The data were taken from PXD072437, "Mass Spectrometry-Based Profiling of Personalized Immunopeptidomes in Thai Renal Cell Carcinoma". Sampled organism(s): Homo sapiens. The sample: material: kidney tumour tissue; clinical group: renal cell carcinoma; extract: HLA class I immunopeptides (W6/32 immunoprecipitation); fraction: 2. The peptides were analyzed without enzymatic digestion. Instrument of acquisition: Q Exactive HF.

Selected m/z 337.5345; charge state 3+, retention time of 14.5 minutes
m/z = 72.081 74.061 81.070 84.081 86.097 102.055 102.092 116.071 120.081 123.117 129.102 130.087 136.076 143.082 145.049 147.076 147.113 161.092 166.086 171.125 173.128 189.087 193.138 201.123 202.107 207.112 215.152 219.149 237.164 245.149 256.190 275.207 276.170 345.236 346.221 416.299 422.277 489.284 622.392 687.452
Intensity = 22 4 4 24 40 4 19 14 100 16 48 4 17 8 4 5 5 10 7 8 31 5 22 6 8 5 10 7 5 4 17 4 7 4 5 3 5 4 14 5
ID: STSISIFKK, 98%
PTMs: none | Elemental formula: C46H79N11O14 | Share of listed intensity explained: 49% | Bond coverage: 5 of 8 | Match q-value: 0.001 | From protein: Kremen protein 1 (KREMEN1, Q96MU8) | Stretches of unproven order: S1-T2, S3-I4, S5-I6
Peak labels: immonium F (120.08); y1-18 (129.10); immonium L/I (86.10); immonium K-17 (84.08); y5 (622.39); a2 (161.09); y1 (147.11); y3 (422.28); b2 (189.09); y1(2+) (74.06); y1-17 (130.09); y2 (275.21)